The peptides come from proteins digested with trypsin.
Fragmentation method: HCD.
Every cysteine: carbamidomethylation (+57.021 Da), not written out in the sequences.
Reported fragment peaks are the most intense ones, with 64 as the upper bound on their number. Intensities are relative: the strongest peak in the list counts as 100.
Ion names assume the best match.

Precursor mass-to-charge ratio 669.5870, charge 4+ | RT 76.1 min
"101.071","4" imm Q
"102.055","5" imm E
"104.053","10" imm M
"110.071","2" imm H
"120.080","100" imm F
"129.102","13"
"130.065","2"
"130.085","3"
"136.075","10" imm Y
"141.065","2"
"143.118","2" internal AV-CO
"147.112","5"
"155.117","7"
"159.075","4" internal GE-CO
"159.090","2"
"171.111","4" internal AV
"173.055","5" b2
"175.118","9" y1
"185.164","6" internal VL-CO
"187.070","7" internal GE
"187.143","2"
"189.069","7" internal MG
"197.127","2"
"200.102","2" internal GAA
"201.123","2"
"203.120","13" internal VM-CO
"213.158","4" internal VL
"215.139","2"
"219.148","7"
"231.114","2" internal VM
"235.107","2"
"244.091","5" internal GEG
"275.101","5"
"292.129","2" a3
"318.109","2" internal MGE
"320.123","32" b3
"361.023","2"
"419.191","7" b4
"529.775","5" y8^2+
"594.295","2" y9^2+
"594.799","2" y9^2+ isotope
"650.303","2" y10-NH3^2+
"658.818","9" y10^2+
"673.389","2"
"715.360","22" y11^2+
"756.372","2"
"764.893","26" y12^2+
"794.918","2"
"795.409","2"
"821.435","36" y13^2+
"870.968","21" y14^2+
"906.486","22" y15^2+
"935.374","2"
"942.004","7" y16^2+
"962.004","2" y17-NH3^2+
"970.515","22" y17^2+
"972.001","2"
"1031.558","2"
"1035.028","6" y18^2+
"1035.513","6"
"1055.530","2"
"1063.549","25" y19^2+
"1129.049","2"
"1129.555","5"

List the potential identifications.
DGFVMGEGAAVLVLEEYEHAVQRR
Estimated confidence: 99%
Runners-up: n/a

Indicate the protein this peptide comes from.
3-oxoacyl-[acyl-carrier-protein] synthase, mitochondrial (OXSM, Q9NWU1), residues 272 to 295.

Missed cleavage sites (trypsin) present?
Total missed: 1 (after R23).

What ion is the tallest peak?
That peak, m/z 120.080, is imm F: the immonium ion of phenylalanine.

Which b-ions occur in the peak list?
b2, b3 and b4.